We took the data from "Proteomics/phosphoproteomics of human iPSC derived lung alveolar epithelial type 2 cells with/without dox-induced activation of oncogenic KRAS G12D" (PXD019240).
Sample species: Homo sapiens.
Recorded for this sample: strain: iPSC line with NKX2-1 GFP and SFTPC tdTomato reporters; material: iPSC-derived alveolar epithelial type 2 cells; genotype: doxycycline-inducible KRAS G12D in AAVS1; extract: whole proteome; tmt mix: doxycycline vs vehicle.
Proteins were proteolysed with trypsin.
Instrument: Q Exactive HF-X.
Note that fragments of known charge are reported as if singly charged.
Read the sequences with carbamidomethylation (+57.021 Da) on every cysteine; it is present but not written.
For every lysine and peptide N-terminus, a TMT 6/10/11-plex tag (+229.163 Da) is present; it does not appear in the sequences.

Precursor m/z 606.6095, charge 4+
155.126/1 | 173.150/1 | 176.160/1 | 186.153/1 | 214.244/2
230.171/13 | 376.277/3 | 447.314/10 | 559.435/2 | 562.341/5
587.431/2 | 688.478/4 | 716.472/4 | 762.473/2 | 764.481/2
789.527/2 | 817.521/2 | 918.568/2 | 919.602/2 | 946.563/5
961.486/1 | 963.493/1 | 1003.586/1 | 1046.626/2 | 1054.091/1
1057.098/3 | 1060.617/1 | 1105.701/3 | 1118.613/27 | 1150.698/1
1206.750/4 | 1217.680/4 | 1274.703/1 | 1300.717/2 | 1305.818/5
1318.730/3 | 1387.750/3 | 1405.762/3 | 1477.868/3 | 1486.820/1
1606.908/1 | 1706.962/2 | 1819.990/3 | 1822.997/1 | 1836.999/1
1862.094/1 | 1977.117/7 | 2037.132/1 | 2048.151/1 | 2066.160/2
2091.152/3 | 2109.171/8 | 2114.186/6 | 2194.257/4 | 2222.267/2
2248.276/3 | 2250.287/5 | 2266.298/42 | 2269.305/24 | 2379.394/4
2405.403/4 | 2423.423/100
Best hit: KETEGDVTSVKDAK, probability 0.99
Modified residues: only the fixed ones | Theoretical neutral mass: 2422.4090 Da | Mass error: -0.1 ppm | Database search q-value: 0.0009 | Protein: T-complex protein 1 subunit theta (CCT8, P50990) | Position in protein: 225-238
Peak assignments: 376.28 y1+; 447.31 y2+; 562.34 y3+; 919.60 y4+; 1105.70 y6+; 1206.75 y7+; 1305.82 y8+; 1477.87 y10+; 1606.91 y11+; 1837.00 y13+; 587.43 b1+; 716.47 b2+; 817.52 b3+; 946.56 b4+; 1003.59 b5+; 1118.61 b6+; 1217.68 b7+; 1318.73 b8+; 1405.76 b9+; 1862.09 b11+; 1977.12 b12+; 2048.15 b13+; 1300.72 b8-H2O+; 1387.75 b9-H2O+; 1486.82 b10-H2O+; 559.44 a1+; 688.48 a2+; 789.53 a3+; 918.57 a4+; 2423.42 p+; 230.17 tag ion